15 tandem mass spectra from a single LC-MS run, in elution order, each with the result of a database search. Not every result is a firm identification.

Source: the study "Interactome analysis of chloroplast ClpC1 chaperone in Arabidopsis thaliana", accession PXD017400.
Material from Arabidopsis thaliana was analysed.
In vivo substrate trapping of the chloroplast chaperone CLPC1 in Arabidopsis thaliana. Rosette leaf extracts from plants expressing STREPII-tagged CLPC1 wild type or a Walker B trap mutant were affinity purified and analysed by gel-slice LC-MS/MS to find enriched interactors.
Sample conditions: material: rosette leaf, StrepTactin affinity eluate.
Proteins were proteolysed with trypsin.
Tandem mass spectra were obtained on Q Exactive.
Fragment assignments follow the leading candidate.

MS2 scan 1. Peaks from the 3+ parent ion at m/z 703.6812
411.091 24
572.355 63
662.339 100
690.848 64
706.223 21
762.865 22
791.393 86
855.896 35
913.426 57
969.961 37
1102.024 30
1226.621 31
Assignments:
mz,ion
572.355,y5
1226.621,y13
662.339,y14^2
690.848,y15^2
762.865,y17^2
791.393,y18^2
855.896,y19^2
913.426,y20^2
969.961,y21^2
Candidate peptides:
  AVLDEGGSGPGSN[Ammonia-loss]GDAAVATRPK | very weak, 35%
  something else | moderate, 65%

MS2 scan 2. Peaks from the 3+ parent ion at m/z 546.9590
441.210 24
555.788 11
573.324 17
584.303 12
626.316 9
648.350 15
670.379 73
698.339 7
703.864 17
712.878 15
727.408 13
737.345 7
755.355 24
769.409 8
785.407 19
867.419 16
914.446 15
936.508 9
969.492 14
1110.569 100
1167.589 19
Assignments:
mz,ion
573.324,y5
670.379,y6
785.407,y7
914.446,y8
1110.569,y10
555.788,y10^2
648.350,y11^2
712.878,y12^2
769.409,y13^2
969.492,b8
703.864,y12-H2O^2
Candidate peptides:
  TIEK[Carbamidomethyl]PVEDPSELPK | moderate, 65%
  TIE[Carbamidomethyl]KPVEDPSELPK | very weak, 5%
  something else | very weak, 30%
Positional isomers that this scan does not fully resolve.

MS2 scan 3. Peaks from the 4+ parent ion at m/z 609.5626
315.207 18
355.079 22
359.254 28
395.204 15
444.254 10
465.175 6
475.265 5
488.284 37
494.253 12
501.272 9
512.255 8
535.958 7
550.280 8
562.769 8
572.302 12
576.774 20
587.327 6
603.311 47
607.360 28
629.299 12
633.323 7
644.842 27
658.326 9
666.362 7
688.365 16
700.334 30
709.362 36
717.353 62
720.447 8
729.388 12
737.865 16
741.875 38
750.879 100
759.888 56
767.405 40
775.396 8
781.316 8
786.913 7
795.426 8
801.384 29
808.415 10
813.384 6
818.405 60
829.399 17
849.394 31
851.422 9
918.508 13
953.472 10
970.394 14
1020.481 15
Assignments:
mz,ion
488.284,y4
603.311,y5
717.353,y6
818.405,y7
700.334,y12^2
395.204,b3
607.360,b5
720.447,b6
587.327,b10^2
644.842,b11^2
709.362,b12^2
759.888,b13^2
801.384,y7-NH3
849.394,y15-H2O^2
750.879,b13-H2O^2
851.422,b15-NH3^2
Candidate peptides:
  VH[Carbamidomethyl]TVLISTQHDETVTNDEIAR | weak, 55%
  [Carbamidomethyl]-VHTVLISTQHDETVTNDEIAR | very weak, 15%
  something else | very weak, 30%
Positional isomers that this scan does not fully resolve.

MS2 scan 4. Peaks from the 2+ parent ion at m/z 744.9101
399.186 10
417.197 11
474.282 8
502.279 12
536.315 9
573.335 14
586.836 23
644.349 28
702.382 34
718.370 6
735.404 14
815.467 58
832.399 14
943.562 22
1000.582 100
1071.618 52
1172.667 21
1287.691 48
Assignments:
mz,ion
573.335,y5
702.382,y6
815.467,y7
943.562,y8
1000.582,y9
1071.618,y10
536.315,y10^2
1172.667,y11
586.836,y11^2
1287.691,y12
644.349,y12^2
417.197,b4
399.186,b4-H2O
735.404,p-H2O^2
Candidate peptides:
  SLDTAGKIEVLADR picked at isotope +1 | very strong, 99%
Stretches of unproven order: S1-L2, V10-R14

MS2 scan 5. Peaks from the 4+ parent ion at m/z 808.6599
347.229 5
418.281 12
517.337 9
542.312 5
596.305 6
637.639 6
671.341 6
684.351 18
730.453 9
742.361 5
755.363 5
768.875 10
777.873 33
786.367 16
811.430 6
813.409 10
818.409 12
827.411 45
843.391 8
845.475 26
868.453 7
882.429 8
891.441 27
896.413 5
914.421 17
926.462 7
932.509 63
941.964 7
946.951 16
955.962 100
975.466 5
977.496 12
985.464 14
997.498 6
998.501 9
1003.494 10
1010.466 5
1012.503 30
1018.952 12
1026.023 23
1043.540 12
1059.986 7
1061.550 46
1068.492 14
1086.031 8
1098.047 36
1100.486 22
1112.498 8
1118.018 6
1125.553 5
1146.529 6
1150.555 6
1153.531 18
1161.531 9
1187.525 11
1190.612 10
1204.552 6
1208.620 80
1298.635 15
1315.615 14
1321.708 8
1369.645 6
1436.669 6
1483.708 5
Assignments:
mz,ion
347.229,y3
517.337,y5
730.453,y7
845.475,y8
932.509,y9
1061.550,y10
1208.620,y11
1321.708,y12
671.341,b6
786.367,b7
843.391,b8
914.421,b9
985.464,b10
1100.486,b11
1187.525,b12
1315.615,b13
1483.708,b15
742.361,b15^2
777.873,b16^2
827.411,b17^2
891.441,b18^2
955.962,b19^2
637.639,b19^3
1012.503,b20^2
1086.031,b21^2
1150.555,b22^2
1043.540,y10-H2O
1190.612,y11-H2O
596.305,y11-NH3^2
896.413,b9-H2O
768.875,b16-H2O^2
818.409,b17-H2O^2
882.429,b18-H2O^2
946.951,b19-H2O^2
1003.494,b20-H2O^2
Candidate peptides:
  GNIKEEDGAADSKPAAVQEIFESN[Deamidated]NVVALSK | strong, 90%
  GNIKEEDGAADSKPAAVQEIFESNN[Deamidated]VVALSK | very weak, 10%
Positional isomers that this scan does not fully resolve.
Stretches of unproven order: G1-E6, P14-A15, N25-V26, V27-A28, L29-K31

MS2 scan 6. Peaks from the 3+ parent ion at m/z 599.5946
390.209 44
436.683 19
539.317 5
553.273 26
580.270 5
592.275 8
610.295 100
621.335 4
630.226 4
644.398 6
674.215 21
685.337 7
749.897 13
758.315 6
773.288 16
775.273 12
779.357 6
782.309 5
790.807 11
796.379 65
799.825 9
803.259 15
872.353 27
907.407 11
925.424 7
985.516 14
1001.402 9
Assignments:
mz,ion
390.209,y3
553.273,y4
610.295,y5
796.379,y6
925.424,y7
799.825,y12^2
758.315,b6
872.353,b7
1001.402,b8
592.275,y5-H2O
779.357,y6-NH3
907.407,y7-H2O
790.807,y12-H2O^2
Candidate peptides:
  VVAWYDNEWGYSQR plus an aluminium ion in place of three protons (+23.958 Da), site not determined | strong, 90%

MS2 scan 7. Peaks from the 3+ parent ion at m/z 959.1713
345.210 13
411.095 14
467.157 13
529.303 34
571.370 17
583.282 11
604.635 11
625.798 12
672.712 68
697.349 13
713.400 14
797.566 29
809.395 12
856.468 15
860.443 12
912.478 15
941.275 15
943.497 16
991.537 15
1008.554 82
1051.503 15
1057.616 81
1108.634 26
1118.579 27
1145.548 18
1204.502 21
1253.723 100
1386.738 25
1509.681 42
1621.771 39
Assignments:
mz,ion
345.210,y3
1057.616,y10
1253.723,y12
529.303,b5
625.798,b12^2
1621.771,b15
1051.503,b20-NH3^2
Candidate peptides:
  KIASEFDLSSGDEELPVPGFINAIPTK picked at isotope +1 | weak, 60%
  something else | weak, 40%

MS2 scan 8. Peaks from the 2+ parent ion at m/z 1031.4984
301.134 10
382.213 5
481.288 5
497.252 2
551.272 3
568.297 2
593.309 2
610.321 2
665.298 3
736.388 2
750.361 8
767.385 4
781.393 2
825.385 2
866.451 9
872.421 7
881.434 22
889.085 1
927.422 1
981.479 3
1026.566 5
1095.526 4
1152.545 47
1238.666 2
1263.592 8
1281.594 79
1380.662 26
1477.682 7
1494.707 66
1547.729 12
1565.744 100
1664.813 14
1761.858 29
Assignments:
mz,ion
767.385,y5
866.451,y6
981.479,y7
1095.526,y8
1152.545,y9
1281.594,y10
1380.662,y11
1494.707,y12
1565.744,y13
1664.813,y14
1761.858,y15
881.434,y15^2
301.134,b2
497.252,b4
568.297,b5
781.393,b7
750.361,y5-NH3
1263.592,y10-H2O
1477.682,y12-NH3
1547.729,y13-H2O
872.421,y15-H2O^2
665.298,b6-NH3
610.321,int. PVANVE
Candidate peptides:
  WNPVANVEGNDVW[Dioxidation]NFLR | strong, 85%
  something else | very weak, 15%
Stretches of unproven order: W1-N2, W13-R17

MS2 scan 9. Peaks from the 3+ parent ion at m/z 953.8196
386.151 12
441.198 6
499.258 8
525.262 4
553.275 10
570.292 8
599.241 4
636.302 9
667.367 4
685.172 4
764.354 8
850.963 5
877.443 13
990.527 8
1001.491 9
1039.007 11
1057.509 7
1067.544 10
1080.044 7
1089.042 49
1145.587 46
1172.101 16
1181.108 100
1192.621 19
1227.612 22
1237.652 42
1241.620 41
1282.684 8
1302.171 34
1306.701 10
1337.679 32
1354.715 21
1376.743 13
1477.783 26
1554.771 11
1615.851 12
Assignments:
mz,ion
636.302,y5
764.354,y6
877.443,y7
990.527,y8
1192.621,y10
1376.743,y12
1477.783,y13
1089.042,y20^2
1145.587,y21^2
1181.108,y22^2
1237.652,y23^2
1302.171,y24^2
1337.679,y25^2
499.258,b5
570.292,b6
1080.044,y20-H2O^2
1172.101,y22-H2O^2
Candidate peptides:
  NAAELALTETGSSHTALTTLLQSW[Dioxidation]SPK | strong, 85%
  something else | very weak, 15%
Stretches of unproven order: N1-A2, T8-H14, A16-L17, S23-K27

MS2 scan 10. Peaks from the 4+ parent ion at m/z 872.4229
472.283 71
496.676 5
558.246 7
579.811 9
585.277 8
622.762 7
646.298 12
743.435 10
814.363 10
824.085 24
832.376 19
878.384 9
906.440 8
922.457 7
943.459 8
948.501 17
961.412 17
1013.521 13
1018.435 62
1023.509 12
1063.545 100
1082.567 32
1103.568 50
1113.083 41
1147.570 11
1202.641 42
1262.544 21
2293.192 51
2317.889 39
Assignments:
mz,ion
472.283,y4
743.435,y7
1103.568,y10
1202.641,y11
948.501,y17^2
1063.545,y19^2
1113.083,y20^2
646.298,b6
832.376,b8
961.412,b9
1018.435,b10
558.246,b11^2
1262.544,b12
814.363,b8-H2O
622.762,b12-H2O^2
Candidate peptides:
  KAESETGEEGPM[Oxidation]VTESDIQHIVSSWTGIPVEK | strong, 90%
Protein's organism: Arabidopsis thaliana | Stretches of unproven order: K1-T6, G7-E8, T14-E15, S16-I21, S23-W25, T26-I28, P29-K32

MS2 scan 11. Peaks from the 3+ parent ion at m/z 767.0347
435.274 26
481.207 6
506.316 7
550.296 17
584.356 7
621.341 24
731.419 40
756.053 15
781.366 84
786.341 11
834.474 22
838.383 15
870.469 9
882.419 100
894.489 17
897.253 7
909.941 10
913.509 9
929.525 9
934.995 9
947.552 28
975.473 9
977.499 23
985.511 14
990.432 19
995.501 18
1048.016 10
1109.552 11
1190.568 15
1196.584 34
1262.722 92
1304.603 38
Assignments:
mz,ion
435.274,y3
550.296,y4
621.341,y5
781.366,y6
882.419,y7
995.501,y8
1109.552,y9
1196.584,y10
909.941,y15^2
1048.016,y17^2
481.207,b4
990.432,b8
1190.568,b10
1304.603,b11
977.499,y8-H2O
Candidate peptides:
  GFFEVTH[Carbamidomethyl]DISNLTC[Carbamidomethyl]ADFLR | very weak, 35%
  GFFEVTHD[Carbamidomethyl]ISNLTC[Carbamidomethyl]ADFLR | very weak, 35%
  something else | very weak, 30%
Positional isomers that this scan does not fully resolve.

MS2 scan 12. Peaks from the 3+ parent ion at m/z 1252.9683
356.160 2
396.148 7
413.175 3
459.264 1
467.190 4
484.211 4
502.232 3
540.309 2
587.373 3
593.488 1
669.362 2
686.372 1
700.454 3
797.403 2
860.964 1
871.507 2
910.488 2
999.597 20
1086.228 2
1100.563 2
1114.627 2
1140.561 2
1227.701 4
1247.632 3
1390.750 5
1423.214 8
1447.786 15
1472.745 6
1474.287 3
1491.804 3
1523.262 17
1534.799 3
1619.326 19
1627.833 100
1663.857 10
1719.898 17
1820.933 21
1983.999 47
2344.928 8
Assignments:
mz,ion
587.373,y5
700.454,y6
999.597,y9
1114.627,y10
1227.701,y11
1390.750,y12
1447.786,y13
1663.857,y15
860.964,y16^2
1423.214,y25^2
1472.745,y26^2
1523.262,y27^2
502.232,b5
1619.326,y29-H2O^2
413.175,b4-H2O
484.211,b5-H2O
540.309,int. PLTVE
Candidate peptides:
  QSQSAPLTVEEQIM[Oxidation]TIYTGTN[Deamidated]GYLDGLEIGQVRK | moderate, 75%
  QSQSAPLTVEEQ[Deamidated]IM[Oxidation]TIYTGTNGYLDGLEIGQVRK | very weak, 10%
  something else | very weak, 15%
Positional isomers that this scan does not fully resolve.
Protein's organism: Arabidopsis thaliana

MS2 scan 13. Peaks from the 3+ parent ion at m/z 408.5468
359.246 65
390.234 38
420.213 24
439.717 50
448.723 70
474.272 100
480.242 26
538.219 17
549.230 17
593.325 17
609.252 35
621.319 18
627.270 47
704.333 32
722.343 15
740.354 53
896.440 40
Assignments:
mz,ion
359.246,y3
474.272,y4
627.270,y5
740.354,y6
420.213,y7^2
896.440,y8
448.723,y8^2
609.252,y5-H2O
722.343,y6-H2O
439.717,y8-H2O^2
Candidate peptides:
  DLVGVLEDAIR and an aluminium ion in place of three protons (+23.958 Da), position not fixed by the fragments | strong, 90%

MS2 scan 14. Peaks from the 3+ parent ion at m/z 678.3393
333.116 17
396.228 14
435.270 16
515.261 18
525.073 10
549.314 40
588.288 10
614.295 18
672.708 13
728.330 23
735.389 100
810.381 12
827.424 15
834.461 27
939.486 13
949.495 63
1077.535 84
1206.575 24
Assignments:
mz,ion
435.270,y3
549.314,y4
735.389,y5
834.461,y6
949.495,y7
1077.535,y9
1206.575,y10
333.116,b2
614.295,b5
728.330,b6
810.381,b7-NH3
Candidate peptides:
  W[Dioxidation]NPLANVEGADVWNFLR | strong, 85%
  something else | very weak, 15%
Stretches of unproven order: W1-N2, P3-A5, G9-A10, F15-R17

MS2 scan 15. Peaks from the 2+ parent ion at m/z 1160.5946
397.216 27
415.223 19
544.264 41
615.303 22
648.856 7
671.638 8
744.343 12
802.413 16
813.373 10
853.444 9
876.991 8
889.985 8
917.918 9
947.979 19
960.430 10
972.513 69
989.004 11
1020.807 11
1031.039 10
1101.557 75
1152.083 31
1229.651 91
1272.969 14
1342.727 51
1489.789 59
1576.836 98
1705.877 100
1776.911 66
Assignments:
mz,ion
802.413,y6
972.513,y8
1101.557,y9
1229.651,y10
1342.727,y11
1489.789,y12
1576.836,y13
1705.877,y14
853.444,y14^2
1776.911,y15
989.004,y17^2
415.223,b4
544.264,b5
615.303,b6
744.343,b7
813.373,b8-H2O
960.430,b9-H2O
1152.083,p-NH3^2
Candidate peptides:
  [Formyl]-TLTAEAESFLKEGIQEQLER | moderate, 70%
  T[Formyl]LTAEAESFLKEGIQEQLER | very weak, 10%
  TLT[Formyl]AEAESFLKEGIQEQLER | very weak, 10%
Positional isomers that this scan does not fully resolve.
Protein's organism: Arabidopsis thaliana